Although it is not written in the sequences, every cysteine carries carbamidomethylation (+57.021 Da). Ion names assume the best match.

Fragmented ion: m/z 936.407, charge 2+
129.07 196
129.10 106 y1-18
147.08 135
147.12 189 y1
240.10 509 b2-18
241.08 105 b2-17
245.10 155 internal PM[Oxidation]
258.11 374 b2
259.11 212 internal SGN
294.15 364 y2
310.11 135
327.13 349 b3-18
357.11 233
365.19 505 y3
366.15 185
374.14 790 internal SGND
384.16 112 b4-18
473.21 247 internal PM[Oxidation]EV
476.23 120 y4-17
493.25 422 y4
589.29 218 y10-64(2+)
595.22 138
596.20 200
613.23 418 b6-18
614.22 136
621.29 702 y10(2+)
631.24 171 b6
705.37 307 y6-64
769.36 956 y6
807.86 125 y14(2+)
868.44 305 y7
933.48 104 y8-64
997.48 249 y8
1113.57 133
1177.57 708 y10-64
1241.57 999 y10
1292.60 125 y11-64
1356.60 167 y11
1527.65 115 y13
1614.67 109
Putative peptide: EQSGNDPM[Oxidation]EVFEQAM[Oxidation]K
Match confidence: high
Modifications: oxidation on M8 and oxidation on M15 | Chemical formula: C76H118N20O31S2 | Matched intensity: 86% | Bond coverage: 11 of 15 | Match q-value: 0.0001 | Protein's organism: Carnobacterium maltaromaticum | Neutral mass: 1870.799 Da | Order taken from the database: E1-Q2, G4-N5, P7-M8, F11-E12

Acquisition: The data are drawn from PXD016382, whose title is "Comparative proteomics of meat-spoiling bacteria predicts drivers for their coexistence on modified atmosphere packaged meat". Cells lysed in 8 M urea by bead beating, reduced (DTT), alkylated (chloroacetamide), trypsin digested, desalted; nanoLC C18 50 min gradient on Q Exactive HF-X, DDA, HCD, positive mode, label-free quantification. The sample: material: bacterial cells; medium: meat simulation medium; time: exponential growth phase. The peptides result from digestion with trypsin. Instrument: Q Exactive HF-X; fragmentation: HCD.